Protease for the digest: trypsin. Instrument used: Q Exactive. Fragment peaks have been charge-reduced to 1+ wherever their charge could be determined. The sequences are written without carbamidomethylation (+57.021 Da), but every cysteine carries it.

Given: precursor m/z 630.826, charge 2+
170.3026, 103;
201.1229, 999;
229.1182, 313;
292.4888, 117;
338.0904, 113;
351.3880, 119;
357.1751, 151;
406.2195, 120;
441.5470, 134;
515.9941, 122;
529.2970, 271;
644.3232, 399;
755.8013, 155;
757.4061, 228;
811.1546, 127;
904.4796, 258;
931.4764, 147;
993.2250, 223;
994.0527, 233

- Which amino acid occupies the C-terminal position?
  K, lysine.

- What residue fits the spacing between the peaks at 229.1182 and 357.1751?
  The distance between the peaks is 128.0569, which fits the residue mass of glutamine (Q), 128.0586.

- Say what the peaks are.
    529.2970 y5
  644.3232 y6
  757.4061 y7
  904.4796 y8
  229.1182 b2
  357.1751 b3
  201.1229 a2

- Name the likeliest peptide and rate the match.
  DLQFIDGPLDK 0.99

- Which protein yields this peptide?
  Obg-like ATPase 1 (ola-1, P91917), residues 155 to 165.

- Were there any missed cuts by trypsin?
  None.

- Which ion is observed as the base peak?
  The ion at m/z 201.1229 is a2, corresponding to the first 2 residues (DL), charge 1+, minus CO.